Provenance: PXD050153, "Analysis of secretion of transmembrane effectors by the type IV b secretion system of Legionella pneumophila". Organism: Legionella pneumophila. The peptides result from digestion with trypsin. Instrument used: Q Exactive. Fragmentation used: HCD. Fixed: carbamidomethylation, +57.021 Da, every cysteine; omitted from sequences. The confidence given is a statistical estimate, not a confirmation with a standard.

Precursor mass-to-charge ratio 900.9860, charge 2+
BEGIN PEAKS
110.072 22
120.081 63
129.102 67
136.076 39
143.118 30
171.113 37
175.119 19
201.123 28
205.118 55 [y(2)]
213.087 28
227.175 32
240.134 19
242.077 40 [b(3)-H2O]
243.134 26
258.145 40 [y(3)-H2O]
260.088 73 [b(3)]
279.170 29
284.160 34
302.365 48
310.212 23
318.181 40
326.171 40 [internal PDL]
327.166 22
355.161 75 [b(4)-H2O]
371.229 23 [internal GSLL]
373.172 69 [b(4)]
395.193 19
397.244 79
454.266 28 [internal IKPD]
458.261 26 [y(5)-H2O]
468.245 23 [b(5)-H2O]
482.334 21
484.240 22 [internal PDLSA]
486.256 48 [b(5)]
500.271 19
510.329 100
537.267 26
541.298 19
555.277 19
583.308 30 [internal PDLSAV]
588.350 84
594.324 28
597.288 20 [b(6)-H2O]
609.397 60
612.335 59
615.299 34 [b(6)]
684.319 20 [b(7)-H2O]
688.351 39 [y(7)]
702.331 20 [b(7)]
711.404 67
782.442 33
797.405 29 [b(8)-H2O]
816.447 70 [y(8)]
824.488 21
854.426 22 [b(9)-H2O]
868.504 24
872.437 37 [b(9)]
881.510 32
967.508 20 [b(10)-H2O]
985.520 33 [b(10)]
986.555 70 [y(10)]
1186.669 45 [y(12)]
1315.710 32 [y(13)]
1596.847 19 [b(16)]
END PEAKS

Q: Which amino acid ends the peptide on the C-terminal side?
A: Serine, symbol S.

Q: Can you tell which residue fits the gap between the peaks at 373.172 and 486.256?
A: The distance between the peaks is 113.084, which fits the residue mass of leucine or isoleucine (L/I), 113.084.

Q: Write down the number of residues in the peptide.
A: Residues: 18.

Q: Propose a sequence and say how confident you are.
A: DGSLLESLGIKPDLSAVS
How sure: 0.99
Could also be: none found

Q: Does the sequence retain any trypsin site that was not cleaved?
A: None were missed.

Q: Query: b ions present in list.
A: b3, b4, b5, b6, b7, b9, b10 and b16.

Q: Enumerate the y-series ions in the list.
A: y2, y7, y8, y10, y12 and y13.